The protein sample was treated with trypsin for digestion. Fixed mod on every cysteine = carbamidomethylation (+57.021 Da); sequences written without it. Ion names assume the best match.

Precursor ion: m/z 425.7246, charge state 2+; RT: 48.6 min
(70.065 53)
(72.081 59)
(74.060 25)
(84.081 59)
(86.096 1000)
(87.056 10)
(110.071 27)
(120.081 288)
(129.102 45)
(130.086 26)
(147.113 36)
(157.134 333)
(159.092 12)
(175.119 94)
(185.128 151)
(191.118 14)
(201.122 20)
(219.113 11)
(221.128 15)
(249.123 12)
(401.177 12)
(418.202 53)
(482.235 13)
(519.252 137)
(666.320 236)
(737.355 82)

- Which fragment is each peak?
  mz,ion
175.12,y(1)
418.20,y(3)
519.25,y(4)
666.32,y(5)
737.36,y(6)
185.13,b(2)
401.18,y(3)-NH3
157.13,a(2)
191.12,int. AF-CO
219.11,int. AF
221.13,int. FT-CO
249.12,int. FT
74.06,immonium T
86.10,immonium L/I
87.06,immonium N
120.08,immonium F

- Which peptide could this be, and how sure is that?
  LAFTNER, firm

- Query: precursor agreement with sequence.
  By calculation the m/z is 425.7245, which means an error of +0.2 ppm.

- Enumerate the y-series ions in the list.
  y1, y3, y4, y5 and y6.

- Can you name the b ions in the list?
  b2.